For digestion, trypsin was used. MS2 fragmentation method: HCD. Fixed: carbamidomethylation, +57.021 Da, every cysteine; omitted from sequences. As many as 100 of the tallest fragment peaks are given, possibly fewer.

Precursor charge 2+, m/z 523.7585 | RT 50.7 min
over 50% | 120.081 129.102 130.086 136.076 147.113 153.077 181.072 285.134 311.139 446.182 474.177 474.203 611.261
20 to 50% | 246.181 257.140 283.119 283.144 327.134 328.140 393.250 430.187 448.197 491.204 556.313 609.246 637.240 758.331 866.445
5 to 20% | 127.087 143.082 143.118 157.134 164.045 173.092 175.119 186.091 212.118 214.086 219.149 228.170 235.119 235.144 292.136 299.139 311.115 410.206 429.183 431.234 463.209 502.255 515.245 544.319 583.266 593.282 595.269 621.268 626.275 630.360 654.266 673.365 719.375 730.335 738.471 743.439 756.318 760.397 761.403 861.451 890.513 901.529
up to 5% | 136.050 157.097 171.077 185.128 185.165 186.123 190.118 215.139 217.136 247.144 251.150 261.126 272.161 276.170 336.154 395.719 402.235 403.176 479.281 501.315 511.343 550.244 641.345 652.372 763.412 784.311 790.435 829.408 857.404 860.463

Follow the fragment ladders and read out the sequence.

The neutral mass of the precursor (m/z 523.7585, 2+) is 1045.502 Da.

We read the y series from the C-terminus, starting from water plus a proton (19.018):
y1 147.113: +128.095 = K
y2 246.181: +99.068 = V
y3 393.250: +147.069 = F
y4 556.313: +163.063 = Y
y5 719.375: +163.062 = Y
y6 866.445: +147.070 = F
Interval from the last y ion to the full peptide (MH+): 180.06 = H with the terminal +43.01

b series read N-terminus first; origin at a proton (1.007):
b1 181.072: +180.065 = H with the terminal +43.01
b2 328.140: +147.068 = F
b3 491.204: +163.064 = Y
b4 654.266: +163.062 = Y
Interval from the last b ion to the full peptide (MH+ less H2O): 374.23 = an open gap

The peptide (+43.01)-HFYYFVK is the match, with a theoretical mass of 1045.502 Da.

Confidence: 99%
Assignments:
147.11,y1 +K
246.18,y2 +V
393.25,y3 +F
556.31,y4 +Y
719.38,y5 +Y
866.45,y6 +F
181.07,b1 +(+43.01)-H
328.14,b2 +F
491.20,b3 +Y
654.27,b4 +Y
129.10,y1-18
130.09,y1-17
228.17,y2-18
153.08,a1
463.21,a3
626.28,a4
515.25,precursor-17(2+)
410.21,int YFV
474.20,int FYY
621.27,int FYYF
120.08,immonium F
136.08,immonium Y